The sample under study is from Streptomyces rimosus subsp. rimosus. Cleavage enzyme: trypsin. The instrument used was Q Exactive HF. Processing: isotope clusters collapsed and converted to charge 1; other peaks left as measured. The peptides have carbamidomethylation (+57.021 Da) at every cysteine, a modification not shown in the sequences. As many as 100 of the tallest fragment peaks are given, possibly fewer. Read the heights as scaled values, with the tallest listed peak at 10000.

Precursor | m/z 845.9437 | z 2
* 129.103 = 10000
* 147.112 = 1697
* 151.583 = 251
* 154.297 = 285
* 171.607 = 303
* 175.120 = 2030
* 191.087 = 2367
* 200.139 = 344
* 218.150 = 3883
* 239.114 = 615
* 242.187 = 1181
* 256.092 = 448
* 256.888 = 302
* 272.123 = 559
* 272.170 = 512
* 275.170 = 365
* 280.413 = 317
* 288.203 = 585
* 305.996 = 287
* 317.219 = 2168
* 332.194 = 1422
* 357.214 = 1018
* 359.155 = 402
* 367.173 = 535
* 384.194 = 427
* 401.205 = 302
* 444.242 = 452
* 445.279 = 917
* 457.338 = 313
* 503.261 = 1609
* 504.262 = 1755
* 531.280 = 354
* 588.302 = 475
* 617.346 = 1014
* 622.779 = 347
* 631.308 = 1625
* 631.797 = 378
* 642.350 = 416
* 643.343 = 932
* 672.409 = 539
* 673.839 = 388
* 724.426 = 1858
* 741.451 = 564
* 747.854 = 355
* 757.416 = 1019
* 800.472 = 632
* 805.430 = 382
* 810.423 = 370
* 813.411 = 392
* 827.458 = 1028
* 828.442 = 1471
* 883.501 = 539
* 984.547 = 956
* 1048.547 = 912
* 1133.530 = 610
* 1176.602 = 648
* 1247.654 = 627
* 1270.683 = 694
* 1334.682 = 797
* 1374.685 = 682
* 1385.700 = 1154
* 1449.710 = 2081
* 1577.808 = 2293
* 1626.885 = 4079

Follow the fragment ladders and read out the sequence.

A neutral mass of 1689.873 Da follows from the precursor at m/z 845.9437 with charge 2+.

Starting from water plus a proton (19.018), the y series reads from the C-terminus:
y1 147.112: +128.094 = K
y2 218.150: +71.038 = A
y3 317.219: +99.069 = V
y(n) 672.409: +355.190 = an unread stretch
y(n) 800.472: +128.063 = Q
y(n) 1048.547: +248.075 = a gap, perhaps M(+15.99) + T
y(n) 1176.602: +128.055 = Q
y(n) 1247.654: +71.052 = A
y(n) 1334.682: +87.028 = S
y(n) 1449.710: +115.028 = D
y(n) 1577.808: +128.098 = K
Going from the last y ion to the whole peptide (MH+): 113.07 = L/I

b ladder, starting at 1.007 for a proton, read from the N-terminus:
b2 242.187: +241.180 = a gap, perhaps K + L/I
b3 357.214: +115.027 = D
b4 444.242: +87.028 = S
b6 643.343: +199.101 = a gap, perhaps A + Q
b(n) 1133.530: +490.187 = an unread stretch
b(n) 1374.685: +241.155 = a gap, perhaps L/I + Q
From: last b ion; to: whole peptide (MH+ - H2O); difference: 298.18 = an unread stretch

From b 1133.530, y 672.409 and the neutral mass: 114.05 = N

Together the steps give LKDSAQ<248.075>QN<241.155>VAK, with each open stretch written as its mass. L = Leu or Ile.

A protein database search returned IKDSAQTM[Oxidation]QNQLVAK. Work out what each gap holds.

Gap 248.075 -> TM[Oxidation] (248.083)
Gap 241.155 -> QL (241.143)
The peptide's calculated mass is 1689.872 Da.

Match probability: 99%
Ion assignments: y1+ (147.11), y2+ (218.15), y3+ (317.22), y6+ (672.41), y7+ (800.47), y9+ (1048.55), y10+ (1176.60), y11+ (1247.65), y12+ (1334.68), y13+ (1449.71), y14+ (1577.81), b2+ (242.19), b3+ (357.21), b4+ (444.24), b6+ (643.34), b10+ (1133.53), b11++ (631.31), b12+ (1374.69), y1-H2O+ (129.10), y2-H2O+ (200.14), y8-CH4SO+ (883.50), y9-CH4SO+ (984.55), y12-CH4SO+ (1270.68), y13-CH4SO+ (1385.70), b11-NH3++ (622.78)